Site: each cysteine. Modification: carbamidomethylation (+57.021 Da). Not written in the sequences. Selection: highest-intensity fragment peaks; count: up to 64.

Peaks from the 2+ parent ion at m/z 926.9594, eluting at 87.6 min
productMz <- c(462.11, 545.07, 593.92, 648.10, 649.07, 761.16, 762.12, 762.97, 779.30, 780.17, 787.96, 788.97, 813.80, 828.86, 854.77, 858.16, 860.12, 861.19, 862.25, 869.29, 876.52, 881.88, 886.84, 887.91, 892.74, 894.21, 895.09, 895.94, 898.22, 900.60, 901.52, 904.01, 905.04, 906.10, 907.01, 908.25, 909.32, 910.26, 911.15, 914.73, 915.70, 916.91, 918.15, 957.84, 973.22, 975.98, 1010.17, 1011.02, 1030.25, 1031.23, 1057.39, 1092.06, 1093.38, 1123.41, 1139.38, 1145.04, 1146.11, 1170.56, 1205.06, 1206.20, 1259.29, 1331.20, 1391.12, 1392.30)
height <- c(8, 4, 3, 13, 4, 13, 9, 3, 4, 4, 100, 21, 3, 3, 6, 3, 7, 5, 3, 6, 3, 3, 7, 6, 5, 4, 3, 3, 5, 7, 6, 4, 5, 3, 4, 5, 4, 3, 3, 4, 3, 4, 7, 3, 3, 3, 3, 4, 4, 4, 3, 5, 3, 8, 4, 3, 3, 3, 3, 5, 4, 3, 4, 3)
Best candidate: DYPFANDGLVLWDSIK
Estimated probability: 0.99
PTMs: none; Molecular formula: C87H125N19O26; Monoisotopic mass: 1851.9043 Da; Mass error: -0.0 ppm; Intensity explained: 37%; Bond coverage: 7 of 15; Measured neutral mass: 1851.904 Da; Stretches of unproven order: D1-Y2, P3-A5, N6-D7, L9-V10, D13-K16
Fragment annotation:
* 462.11 = y4
* 648.10 = y5 +W
* 761.16 = y6 +L
* 973.22 = y8 +LV
* 1030.25 = y9 +G
* 787.96 = y14 2+
* 593.92 = b5
* 649.07 = y5 isotope

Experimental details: The enzyme used for digestion was trypsin. Fragmentation type: CID. Fragment masses are of low resolution, good to about 0.5 m/z.